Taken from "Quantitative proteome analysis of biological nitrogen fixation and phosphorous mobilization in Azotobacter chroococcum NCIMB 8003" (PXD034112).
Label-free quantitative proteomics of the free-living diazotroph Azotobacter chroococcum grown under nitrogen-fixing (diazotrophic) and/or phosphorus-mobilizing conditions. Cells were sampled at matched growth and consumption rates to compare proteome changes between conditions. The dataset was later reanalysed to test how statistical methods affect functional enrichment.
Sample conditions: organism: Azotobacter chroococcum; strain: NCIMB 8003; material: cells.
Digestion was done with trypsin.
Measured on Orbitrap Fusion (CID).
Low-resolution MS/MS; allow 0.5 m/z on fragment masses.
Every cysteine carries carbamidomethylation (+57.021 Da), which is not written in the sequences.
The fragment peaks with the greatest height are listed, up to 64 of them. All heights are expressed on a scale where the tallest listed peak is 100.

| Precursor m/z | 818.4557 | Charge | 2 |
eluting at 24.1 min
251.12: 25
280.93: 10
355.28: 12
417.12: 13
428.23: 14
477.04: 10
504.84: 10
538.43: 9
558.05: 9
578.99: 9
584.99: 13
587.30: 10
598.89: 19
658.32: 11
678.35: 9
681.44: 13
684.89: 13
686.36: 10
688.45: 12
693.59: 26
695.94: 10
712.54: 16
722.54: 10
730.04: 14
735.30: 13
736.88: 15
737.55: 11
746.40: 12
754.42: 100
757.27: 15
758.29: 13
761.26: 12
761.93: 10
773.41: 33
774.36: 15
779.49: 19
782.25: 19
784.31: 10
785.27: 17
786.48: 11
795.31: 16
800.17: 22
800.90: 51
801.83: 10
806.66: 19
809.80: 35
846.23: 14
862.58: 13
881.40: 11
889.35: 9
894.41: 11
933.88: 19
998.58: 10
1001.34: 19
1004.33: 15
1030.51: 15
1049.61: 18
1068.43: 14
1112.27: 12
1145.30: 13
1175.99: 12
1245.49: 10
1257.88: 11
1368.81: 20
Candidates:
#1 LHQLENKGEVAGNVK | very high, 99%
Modifications: none | Precursor mass error: +13.9 ppm | Backbone bonds with an ion: 6 of 14 | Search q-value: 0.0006 | Precursor neutral mass: 1634.897 Da
Ions assigned: 251.12 -> b2, 417.12 -> y4, 587.30 -> y6, 693.59 -> y13++, 735.30 -> b6, 761.93 -> y14++, 773.41 -> y8, 774.36 -> y8 isotope, 809.80 -> prec-H2O++, 1049.61 -> b9